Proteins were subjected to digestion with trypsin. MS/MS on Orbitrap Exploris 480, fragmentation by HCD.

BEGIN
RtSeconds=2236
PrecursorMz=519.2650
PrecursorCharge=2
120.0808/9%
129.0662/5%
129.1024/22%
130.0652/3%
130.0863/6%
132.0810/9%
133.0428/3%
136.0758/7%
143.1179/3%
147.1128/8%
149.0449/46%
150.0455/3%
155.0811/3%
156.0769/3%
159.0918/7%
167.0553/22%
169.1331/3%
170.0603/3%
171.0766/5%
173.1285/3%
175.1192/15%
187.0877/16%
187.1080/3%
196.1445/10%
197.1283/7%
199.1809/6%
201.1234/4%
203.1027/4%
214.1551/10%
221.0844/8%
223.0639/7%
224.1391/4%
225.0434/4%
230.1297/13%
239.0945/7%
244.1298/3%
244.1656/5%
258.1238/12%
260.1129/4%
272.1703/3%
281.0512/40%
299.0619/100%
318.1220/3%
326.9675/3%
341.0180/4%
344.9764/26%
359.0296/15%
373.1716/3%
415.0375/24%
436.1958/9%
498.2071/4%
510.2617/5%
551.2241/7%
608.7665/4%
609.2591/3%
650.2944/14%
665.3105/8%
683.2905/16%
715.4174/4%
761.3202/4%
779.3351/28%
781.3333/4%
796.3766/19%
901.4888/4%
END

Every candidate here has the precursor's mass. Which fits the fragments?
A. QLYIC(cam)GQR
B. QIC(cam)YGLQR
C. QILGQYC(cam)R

The peptide is QILGQYC(cam)R (C). For the b and y ions, the match counts are 2 for A, 2 for B and 4 for C.

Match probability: 0.98
Fragment ions:
  133.0428 imm(C(cam))
  136.0758 imm(Y)
  175.1192 y1
  214.1551 a2
  224.1391 b2-H2O
  318.1220 y2-NH3
  498.2071 y3
  510.2617 p-H2O++
  683.2905 y5
  779.3351 y6-NH3
  796.3766 y6